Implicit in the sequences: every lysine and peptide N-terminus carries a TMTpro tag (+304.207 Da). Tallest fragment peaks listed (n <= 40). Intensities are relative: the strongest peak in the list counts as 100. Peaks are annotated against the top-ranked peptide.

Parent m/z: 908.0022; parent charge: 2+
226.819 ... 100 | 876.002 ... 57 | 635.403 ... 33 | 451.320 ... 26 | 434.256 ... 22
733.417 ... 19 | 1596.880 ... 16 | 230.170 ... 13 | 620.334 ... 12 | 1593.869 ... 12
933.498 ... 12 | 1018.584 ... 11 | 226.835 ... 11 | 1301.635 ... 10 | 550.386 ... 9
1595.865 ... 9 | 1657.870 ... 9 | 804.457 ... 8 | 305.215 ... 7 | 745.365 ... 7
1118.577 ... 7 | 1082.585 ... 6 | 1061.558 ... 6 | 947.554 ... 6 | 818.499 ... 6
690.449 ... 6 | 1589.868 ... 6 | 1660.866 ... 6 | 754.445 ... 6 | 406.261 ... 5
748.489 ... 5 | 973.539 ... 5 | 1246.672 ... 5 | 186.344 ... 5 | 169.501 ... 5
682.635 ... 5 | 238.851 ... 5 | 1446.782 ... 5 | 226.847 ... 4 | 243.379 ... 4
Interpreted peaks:
| m/z | ion |
|---|---|
| 305.215 | cleaved tag |
| 406.261 | a1 |
| 434.256 | b1 |
| 451.320 | y1 |
| 550.386 | y2 |
| 620.334 | b2 |
| 690.449 | y4-CH4SO |
| 733.417 | b3 |
| 754.445 | y4 |
| 804.457 | b4 |
| 818.499 | y5-CH4SO |
| 876.002 | precursor-CH4SO++ |
| 933.498 | b5 |
| 1018.584 | y7-CH4SO |
| 1061.558 | b6 |
| 1082.585 | y7 |
| 1118.577 | b7 |
Candidates:
#1 EWLAEQGM(+15.99)VK | 99%
PTMs: oxidation on M8
Theoretical neutral mass: 1813.9894 Da
Precursor error: +0.3 ppm
Bonds covered: 9 of 9

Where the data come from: enzyme=trypsin. Instrument | Orbitrap Fusion Lumos.